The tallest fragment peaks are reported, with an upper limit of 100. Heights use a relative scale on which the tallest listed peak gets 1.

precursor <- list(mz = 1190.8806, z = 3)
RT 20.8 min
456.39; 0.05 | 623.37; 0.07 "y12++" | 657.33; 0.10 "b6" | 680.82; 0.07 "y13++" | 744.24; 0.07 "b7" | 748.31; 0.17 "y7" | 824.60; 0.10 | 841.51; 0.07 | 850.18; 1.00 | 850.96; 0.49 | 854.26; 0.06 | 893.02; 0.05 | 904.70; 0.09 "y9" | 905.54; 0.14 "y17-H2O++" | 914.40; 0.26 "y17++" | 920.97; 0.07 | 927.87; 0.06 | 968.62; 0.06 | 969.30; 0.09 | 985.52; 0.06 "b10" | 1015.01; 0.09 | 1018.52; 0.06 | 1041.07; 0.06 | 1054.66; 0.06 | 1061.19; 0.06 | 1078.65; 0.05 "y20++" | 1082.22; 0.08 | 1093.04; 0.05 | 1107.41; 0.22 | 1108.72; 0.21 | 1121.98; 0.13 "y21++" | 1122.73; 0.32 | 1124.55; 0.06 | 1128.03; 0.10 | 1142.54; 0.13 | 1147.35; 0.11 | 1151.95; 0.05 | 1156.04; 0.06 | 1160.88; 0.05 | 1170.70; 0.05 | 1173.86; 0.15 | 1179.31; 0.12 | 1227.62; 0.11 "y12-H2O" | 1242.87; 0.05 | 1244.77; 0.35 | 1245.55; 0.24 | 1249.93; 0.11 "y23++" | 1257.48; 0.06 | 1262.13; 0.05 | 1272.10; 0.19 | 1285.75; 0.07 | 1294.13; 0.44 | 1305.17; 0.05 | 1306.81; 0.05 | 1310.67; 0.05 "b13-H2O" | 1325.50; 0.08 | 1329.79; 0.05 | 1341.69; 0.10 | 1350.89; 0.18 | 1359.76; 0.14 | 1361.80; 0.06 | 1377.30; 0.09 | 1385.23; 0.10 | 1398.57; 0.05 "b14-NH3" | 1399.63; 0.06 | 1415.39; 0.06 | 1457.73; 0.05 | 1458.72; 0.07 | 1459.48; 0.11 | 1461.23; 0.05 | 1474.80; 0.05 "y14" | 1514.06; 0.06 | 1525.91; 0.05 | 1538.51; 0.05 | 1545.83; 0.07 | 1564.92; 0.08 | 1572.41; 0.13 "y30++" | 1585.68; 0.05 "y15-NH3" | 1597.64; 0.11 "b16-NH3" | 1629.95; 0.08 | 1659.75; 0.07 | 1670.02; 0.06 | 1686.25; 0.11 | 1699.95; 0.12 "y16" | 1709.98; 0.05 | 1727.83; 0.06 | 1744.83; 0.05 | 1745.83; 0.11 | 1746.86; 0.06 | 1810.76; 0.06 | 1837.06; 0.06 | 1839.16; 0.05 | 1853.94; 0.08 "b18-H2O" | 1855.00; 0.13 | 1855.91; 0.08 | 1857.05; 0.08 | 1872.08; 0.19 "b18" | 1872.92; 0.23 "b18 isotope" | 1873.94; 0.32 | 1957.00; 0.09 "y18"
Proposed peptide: SPENTQSGALSQQSQAEQPQNDPEN[Deamidated]GVDSQLSAK (confidence 0.40); SPENTQSGALSQQSQAEQPQN[Deamidated]DPENGVDSQLSAK (confidence 0.35); SPENTQSGALSQQSQAEQPQ[Deamidated]NDPENGVDSQLSAK (confidence 0.10)
Measured neutral mass: 3569.620 Da

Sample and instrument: The study covers Mesomycoplasma hyopneumoniae J and Mesomycoplasma hyopneumoniae 7448. The study compares proteome responses to heat and oxidative stress between a pathogenic (7448) and a non-pathogenic (J) strain of Mycoplasma hyopneumoniae. Cultures of each strain were grown under control or stress conditions, with biological replicates each analysed twice by LC-MS/MS. Conditions of this sample: strain: 7448; treatment: control (no stress). Peptides were produced with trypsin as the protease. Fragmentation: CID; instrument: LTQ Orbitrap Elite. Fragments were measured at unit resolution, so match them within 0.5 m/z.